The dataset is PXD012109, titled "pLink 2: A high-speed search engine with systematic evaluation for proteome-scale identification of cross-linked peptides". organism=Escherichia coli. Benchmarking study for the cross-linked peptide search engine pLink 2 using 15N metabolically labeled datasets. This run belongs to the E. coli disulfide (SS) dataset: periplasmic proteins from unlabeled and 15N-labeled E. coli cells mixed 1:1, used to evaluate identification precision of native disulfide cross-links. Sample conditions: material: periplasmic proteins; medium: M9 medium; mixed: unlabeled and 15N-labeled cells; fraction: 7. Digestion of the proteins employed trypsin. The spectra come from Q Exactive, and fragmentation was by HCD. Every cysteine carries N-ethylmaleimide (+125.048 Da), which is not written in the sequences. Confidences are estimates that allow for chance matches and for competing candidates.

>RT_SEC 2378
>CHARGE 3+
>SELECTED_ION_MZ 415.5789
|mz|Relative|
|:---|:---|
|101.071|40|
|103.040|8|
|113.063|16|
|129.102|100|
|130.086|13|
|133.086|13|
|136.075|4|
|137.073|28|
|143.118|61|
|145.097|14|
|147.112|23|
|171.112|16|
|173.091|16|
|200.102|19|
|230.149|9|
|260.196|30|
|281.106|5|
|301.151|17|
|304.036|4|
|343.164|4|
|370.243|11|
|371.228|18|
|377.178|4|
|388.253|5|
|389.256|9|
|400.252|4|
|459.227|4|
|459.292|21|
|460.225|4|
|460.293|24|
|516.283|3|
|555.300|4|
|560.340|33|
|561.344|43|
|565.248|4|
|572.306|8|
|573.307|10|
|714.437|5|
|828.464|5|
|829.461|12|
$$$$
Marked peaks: 129.102 = y1-H2O | 101.071 = imm Q | 560.340 = y5 | 260.196 = y2 | 147.112 = y1 | 459.292 = y4 | 371.228 = y3-NH3 | 301.151 = int(TAQ) | 130.086 = y1-NH3 | 370.243 = y3-H2O | 230.149 = b2 | 572.306 = b6 | 388.253 = y3 | 400.252 = b4
Peptide matches:
1. TKGIDGLTAQLK - very strong, 99%
Modifications: none
Calculated mass: 1243.7136 Da
Error: +1.0 ppm
Bond coverage: 8 of 11
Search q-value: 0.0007
Source protein: Intermembrane phospholipid transport system binding protein MlaC (mlaC, P0ADV7)
Observed mass: 1243.715 Da
Stretches of unproven order: T1-K2, G3-I4, D5-G6